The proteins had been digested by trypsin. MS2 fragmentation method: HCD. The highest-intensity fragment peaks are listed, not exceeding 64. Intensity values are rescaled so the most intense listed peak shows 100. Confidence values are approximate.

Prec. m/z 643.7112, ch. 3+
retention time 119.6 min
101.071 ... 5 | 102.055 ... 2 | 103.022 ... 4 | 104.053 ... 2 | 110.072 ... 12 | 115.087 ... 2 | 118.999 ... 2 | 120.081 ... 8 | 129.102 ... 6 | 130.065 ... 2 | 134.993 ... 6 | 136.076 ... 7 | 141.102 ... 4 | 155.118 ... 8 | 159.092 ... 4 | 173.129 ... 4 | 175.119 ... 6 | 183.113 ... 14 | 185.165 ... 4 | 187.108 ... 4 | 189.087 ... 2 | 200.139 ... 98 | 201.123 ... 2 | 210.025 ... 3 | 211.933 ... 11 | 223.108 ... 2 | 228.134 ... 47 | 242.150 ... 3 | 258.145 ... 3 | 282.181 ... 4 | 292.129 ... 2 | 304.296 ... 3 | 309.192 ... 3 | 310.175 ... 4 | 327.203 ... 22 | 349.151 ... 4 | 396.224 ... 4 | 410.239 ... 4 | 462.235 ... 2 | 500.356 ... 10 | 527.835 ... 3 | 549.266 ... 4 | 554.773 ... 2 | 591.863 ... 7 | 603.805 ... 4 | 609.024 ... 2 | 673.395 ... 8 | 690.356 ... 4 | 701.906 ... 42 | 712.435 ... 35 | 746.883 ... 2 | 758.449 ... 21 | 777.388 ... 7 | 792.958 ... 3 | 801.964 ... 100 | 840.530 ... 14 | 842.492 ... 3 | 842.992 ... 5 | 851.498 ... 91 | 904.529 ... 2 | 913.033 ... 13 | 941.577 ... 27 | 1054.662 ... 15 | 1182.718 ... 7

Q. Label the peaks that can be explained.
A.
* 101.071 = Q immonium
* 136.076 = Y immonium
* 173.129 = internal-SL-CO
* 175.119 = y1
* 183.113 = internal-SL-H2O
* 187.108 = internal-VS
* 200.139 = a2
* 201.123 = internal-SL
* 228.134 = b2
* 242.150 = internal-QL
* 258.145 = internal-SLG
* 292.129 = internal-YQ
* 309.192 = b3-H2O
* 310.175 = b3-NH3
* 327.203 = b3
* 349.151 = internal-GYQ
* 396.224 = b4-H2O
* 462.235 = internal-LGYQ
* 500.356 = y4
* 527.835 = y9 2+
* 591.863 = y10 2+
* 673.395 = y11 2+
* 701.906 = y12 2+
* 712.435 = y6
* 758.449 = y13 2+
* 792.958 = y14-H2O 2+
* 801.964 = y14 2+
* 840.530 = y7
* 842.492 = y15-H2O 2+
* 842.992 = y15-NH3 2+
* 851.498 = y15 2+
* 941.577 = y8
* 1054.662 = y9
* 1182.718 = y10

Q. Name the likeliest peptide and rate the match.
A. NLVSLGYQLTKPDVILR - confident, 99%

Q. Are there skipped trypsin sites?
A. No site was missed.

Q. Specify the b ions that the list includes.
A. b2 and b3.

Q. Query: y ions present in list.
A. y1, y4, y6, y7, y8, y9, y10, y11, y12, y13, y14 and y15.

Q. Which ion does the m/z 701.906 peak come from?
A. m/z 701.906 = y12 2+; the last 12 residues (GYQLTKPDVILR), charge 2+.